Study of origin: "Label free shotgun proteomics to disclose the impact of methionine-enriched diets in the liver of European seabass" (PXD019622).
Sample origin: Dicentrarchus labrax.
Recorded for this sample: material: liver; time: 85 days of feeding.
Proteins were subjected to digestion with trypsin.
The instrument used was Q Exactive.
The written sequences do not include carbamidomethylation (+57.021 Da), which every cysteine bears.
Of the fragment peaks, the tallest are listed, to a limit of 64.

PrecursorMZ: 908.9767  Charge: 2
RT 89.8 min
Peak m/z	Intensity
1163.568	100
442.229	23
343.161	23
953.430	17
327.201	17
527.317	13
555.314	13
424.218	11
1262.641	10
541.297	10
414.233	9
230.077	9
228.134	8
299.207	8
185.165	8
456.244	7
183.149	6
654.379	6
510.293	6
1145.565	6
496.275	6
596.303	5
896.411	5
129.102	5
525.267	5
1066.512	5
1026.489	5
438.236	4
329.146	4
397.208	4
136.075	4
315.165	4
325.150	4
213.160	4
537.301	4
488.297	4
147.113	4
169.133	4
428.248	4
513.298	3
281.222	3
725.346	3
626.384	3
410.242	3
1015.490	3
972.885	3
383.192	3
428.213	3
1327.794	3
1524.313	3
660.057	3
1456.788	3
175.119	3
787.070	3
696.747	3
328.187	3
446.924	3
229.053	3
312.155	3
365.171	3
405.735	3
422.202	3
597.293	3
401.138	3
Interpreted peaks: y(1)-18 129.10; imm. Y 136.08; y(1) 147.11; a(2) 185.17; b(2) 213.16; internal-GGL 228.13; internal-DGG 230.08; internal-GGLV 327.20; b(3) 328.19; internal-LDGG 343.16; a(5) 414.23; y(4) 424.22; b(5) 442.23; y(5) 525.27; a(6) 527.32; b(6)-18 537.30; b(6) 555.31; y(6) 596.30; a(7) 626.38; b(7) 654.38; y(7) 725.35; y(9) 896.41; y(10) 953.43; y(11) 1066.51; y(12)-18 1145.57; y(12) 1163.57; y(13) 1262.64
Proposed sequence: VLDGGLVPIGGNEATGGYK
Conf.: very strong
Mods: none
Molecular formula: C80H129N21O27
Bonds covered: 13 of 18
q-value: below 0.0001
Protein's organism: Dicentrarchus labrax
Precursor neutral mass: 1815.939 Da
Residues the ladder does not order: V1-L2, G11-N12, G16-Y18